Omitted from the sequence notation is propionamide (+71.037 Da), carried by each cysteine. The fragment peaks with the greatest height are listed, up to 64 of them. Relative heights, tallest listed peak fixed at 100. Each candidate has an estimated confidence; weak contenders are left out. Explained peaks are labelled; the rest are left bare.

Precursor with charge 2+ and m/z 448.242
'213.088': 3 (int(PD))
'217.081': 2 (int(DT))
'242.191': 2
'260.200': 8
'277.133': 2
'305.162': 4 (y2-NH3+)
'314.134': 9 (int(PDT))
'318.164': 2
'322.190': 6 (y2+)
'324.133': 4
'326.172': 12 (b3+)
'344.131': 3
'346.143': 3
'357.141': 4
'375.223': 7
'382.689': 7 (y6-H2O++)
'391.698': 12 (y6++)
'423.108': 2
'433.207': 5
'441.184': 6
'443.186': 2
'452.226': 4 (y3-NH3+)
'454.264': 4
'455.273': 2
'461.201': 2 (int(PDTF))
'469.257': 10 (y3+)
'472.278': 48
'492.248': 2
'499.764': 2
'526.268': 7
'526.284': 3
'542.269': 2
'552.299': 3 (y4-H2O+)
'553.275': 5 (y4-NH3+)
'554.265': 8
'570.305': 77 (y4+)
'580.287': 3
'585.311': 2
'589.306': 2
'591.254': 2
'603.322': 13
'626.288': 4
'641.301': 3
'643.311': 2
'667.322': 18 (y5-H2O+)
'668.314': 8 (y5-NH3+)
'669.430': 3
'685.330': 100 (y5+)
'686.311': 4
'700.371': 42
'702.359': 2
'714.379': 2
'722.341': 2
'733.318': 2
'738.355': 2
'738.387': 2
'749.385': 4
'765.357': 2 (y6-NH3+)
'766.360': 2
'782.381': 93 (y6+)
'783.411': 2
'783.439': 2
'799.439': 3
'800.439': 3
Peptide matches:
- IPDTFFR, 99%
Mods: none
Formula: C43H62N10O11
Calculated monoisotopic mass: 894.4600 Da
Matched intensity: 62%
Bonds covered: 5 of 6
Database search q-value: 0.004
Termini: one end was not made by the enzyme

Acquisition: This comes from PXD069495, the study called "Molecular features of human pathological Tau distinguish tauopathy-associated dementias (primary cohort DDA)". The sample was sourced from Homo sapiens. The sample: material: cerebral cortex; clinical group: chronic traumatic encephalopathy; extract: sarkosyl-insoluble fraction. The proteins underwent trypsin digestion. Acquired on timsTOF Pro.